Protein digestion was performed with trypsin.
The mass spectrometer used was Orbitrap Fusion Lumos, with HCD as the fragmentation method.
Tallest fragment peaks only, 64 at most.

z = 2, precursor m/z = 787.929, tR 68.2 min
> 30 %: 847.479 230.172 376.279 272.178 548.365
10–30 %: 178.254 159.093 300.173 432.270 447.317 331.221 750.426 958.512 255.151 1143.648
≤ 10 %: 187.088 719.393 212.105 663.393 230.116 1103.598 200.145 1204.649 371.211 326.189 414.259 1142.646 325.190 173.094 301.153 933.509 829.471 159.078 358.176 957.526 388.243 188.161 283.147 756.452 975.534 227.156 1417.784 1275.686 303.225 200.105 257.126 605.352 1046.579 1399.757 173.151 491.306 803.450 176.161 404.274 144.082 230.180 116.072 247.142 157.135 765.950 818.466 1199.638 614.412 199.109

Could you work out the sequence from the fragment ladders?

Charge 2+ and m/z 787.929 put the neutral mass of the precursor at 1573.843 Da.

y ladder (C-terminus first), start = water + proton (19.018):
y1 376.279: +357.261 = K(+229.16)
y2 447.317: +71.038 = A
y3 548.365: +101.048 = T
y4 663.393: +115.028 = D
y5 750.426: +87.033 = S
y6 847.479: +97.053 = P
y7 975.534: +128.055 = Q
y8 1046.579: +71.045 = A
y9 1103.598: +57.019 = G
y10 1204.649: +101.051 = T
y11 1275.686: +71.037 = A
Step from the last y ion to MH+: 299.16 = maybe L/I + W; order not shown

The b series goes from the N-terminus, and its starting value is a proton (1.007):
b2 300.173: +299.166 = maybe L/I + W; order not shown
b3 371.211: +71.038 = A

So far the sequence reads <299.166>ATGAQPSDTAK[TMT6plex], with masses in place of the unread parts.

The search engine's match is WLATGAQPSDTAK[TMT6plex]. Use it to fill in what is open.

WL accounts for the 299.166 gap (calc. 299.163).
The peptide's calculated mass is 1573.830 Da.

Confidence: 99%
Peak identities: y_6 (847.479); tag ion (230.172); y_1 (376.279); a_2 (272.178); y_3 (548.365); immonium W (159.093); b_2 (300.173); y_2 (447.317); y_5 (750.426); y_7-NH3 (958.512); int. ATG-H2O (212.105); y_4 (663.393); int. ATG (230.116); y_9 (1103.598); y_10 (1204.649); b_3 (371.211); int. AT (173.094); int. ATGA (301.153); y_6-H2O (829.471); int. TG (159.078); int. TGAQ (358.176); y_7-H2O (957.526); y_7 (975.534); y_11 (1275.686); int. AQ (200.105); int. GAQ (257.126); y_8 (1046.579)